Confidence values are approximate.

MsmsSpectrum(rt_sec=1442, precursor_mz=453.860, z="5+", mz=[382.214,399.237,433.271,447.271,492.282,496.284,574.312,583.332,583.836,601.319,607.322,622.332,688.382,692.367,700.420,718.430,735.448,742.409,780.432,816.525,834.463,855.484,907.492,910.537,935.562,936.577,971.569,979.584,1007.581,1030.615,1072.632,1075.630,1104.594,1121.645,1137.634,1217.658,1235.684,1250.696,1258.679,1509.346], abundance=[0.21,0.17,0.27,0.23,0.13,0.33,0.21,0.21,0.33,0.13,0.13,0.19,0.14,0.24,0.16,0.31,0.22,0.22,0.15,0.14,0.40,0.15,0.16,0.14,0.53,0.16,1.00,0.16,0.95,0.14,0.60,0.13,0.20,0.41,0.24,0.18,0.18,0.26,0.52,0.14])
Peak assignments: y7 (971.569), y8 +T (1072.632), y9 +W (1258.679), b3 +KRN (399.237), b4 +P (496.284), b6 +RQ (780.432), b7++ +I (447.271), b8 +N (1007.581), y5-NH3 (742.409), y6-NH3 (855.484), b3-NH3 (382.214), b11-H2O++ (688.382)
Candidates, best first:
#1 KRNPRQINWTVLYRRKH: 0.90
PTMs: none
Chemical formula: C101H165N37O23
Matched intensity: 43%
Bond coverage: 7 of 16
Organism: Homo sapiens
Precursor neutral mass: 2264.264 Da
Stretches of unproven order: K1-N3, R5-Q6, V11-H17

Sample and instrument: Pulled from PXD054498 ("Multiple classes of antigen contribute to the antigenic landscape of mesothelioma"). The material is from Homo sapiens. Conditions of this sample: material: pleural effusion cells; clinical group: epithelioid malignant pleural mesothelioma; extract: HLA class I peptides (W6/32 immunoprecipitation). The spectra come from peptides that were not subjected to protease digestion. What were the spectra measured on? Bruker Daltonics timsTOF series.